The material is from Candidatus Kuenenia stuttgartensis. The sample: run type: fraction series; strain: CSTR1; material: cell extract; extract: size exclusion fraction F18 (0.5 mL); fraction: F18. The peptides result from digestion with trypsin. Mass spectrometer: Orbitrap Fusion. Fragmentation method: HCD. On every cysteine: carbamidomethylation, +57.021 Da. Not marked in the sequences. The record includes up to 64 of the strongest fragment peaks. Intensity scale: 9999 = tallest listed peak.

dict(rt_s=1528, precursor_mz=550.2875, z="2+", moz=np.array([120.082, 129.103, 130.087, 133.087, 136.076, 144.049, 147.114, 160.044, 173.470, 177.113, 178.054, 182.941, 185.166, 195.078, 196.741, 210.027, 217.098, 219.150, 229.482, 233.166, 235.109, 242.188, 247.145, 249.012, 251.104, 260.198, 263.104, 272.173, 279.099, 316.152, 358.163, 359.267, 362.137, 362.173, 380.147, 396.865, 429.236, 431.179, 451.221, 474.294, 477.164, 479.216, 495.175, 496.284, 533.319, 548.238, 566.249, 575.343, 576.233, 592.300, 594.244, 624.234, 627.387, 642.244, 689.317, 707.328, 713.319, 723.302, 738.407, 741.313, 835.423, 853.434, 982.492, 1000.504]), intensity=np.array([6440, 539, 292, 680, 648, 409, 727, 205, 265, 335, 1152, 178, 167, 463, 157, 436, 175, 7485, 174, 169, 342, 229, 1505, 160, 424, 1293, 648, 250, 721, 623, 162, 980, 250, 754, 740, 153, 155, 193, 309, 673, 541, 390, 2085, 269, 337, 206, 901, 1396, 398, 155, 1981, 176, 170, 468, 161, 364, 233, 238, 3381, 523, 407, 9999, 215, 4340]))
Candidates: {"VFDYTDVIK": "very high, 99%"}
Mods: none
Mass error: +0.7 ppm
Explained intensity: 80%
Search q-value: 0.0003
Peptide ends: one end was not made by the enzyme
Ion assignments: 120.08 is immonium F; 129.10 is y1-H2O; 130.09 is y1-NH3; 136.08 is immonium Y; 147.11 is y1; 219.15 is a2; 235.11 is FD-CO internal; 242.19 is y2-H2O; 247.15 is b2; 251.10 is DY-CO internal; 260.20 is y2; 263.10 is FD internal; 279.10 is DY internal; 316.15 is TDV internal; 359.27 is y3; 362.14 is DYT-H2O internal; 362.17 is b3; 380.15 is DYT internal; 429.24 is TDVI internal; 474.29 is y4; 479.22 is YTDV internal; 495.18 is DYTD internal; 575.34 is y5; 713.32 is a6; 723.30 is b6-H2O; 738.41 is y6; 741.31 is b6; 835.42 is y7-H2O; 853.43 is y7; 982.49 is y8-H2O; 1000.50 is y8